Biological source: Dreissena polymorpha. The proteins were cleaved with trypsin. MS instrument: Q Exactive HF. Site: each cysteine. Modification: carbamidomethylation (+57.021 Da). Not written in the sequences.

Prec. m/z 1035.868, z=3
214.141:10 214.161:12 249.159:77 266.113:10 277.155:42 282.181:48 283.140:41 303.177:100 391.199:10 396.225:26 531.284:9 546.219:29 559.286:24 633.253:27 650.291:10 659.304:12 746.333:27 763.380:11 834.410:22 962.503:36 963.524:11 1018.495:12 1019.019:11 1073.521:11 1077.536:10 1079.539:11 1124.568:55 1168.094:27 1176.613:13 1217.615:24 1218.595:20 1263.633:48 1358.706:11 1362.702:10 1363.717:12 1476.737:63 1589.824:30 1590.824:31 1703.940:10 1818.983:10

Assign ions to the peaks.
y2 at 303.177; a2 at 249.159; y13 at 1476.737; y20++ at 1124.568; internal PAI at 282.181; y11 at 1263.633; b2 at 277.155; internal NPA at 283.140; y8 at 962.503; y14 iso1 at 1590.824; y14 at 1589.824; internal PDAFD at 546.219; y21++ at 1168.094; internal INPA at 396.225; b5 at 559.286; y22++ at 1217.615; y7 at 834.410; y10 at 1176.613; y12 iso1 at 1363.717; internal PDAFDI at 659.304; y6 at 763.380; y9 at 1077.536; y5 at 650.291; b3 at 391.199; y12 at 1362.702

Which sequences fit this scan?
YINPAIVSPDAFDIINVSVDKALTMDQR 99%

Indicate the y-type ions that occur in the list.
y2, y5, y6, y7, y8, y9, y10, y11, y12, y13, y14, y20, y21 and y22.

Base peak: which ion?
The signal at m/z 303.177 is annotated y2: the last 2 residues (QR), charge 1+.